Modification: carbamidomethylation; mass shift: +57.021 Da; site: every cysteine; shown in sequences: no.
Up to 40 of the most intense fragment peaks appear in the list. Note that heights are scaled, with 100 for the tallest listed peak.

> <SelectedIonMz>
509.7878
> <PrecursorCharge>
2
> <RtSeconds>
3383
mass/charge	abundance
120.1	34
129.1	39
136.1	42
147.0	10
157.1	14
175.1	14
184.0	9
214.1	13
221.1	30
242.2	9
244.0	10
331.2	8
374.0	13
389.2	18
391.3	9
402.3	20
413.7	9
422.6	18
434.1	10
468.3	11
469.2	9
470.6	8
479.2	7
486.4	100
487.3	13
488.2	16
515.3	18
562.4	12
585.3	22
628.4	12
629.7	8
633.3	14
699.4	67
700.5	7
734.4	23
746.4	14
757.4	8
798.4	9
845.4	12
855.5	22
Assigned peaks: 175.1 is y1 +R, 389.2 is y3 +TL, 486.4 is y4 +P, 585.3 is y5 +V, 699.4 is y6 +N, 798.4 is y7 +V, 855.5 is y8 +G, 221.1 is b2 +YG, 434.1 is b4 +VN, 157.1 is y1-H2O, 468.3 is y4-H2O, 515.3 is b5-H2O, 487.3 is y4+i, 700.5 is y6+i
Plausible peptides:
1. YGVNVPTLR (99%)
Modifications: none; Calculated monoisotopic mass: 1017.5607 Da; Error: +0.3 ppm; Bond coverage: 7 of 8

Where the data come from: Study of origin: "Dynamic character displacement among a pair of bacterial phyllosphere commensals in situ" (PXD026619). Species listed for the study: Rhizobium sp. Leaf68 and Sphingomonas sp. Leaf257. Cleaved with trypsin. The peptide ions were fragmented by HCD; the mass spectrometer was Orbitrap Fusion. Low-resolution MS/MS; allow 0.5 m/z on fragment masses.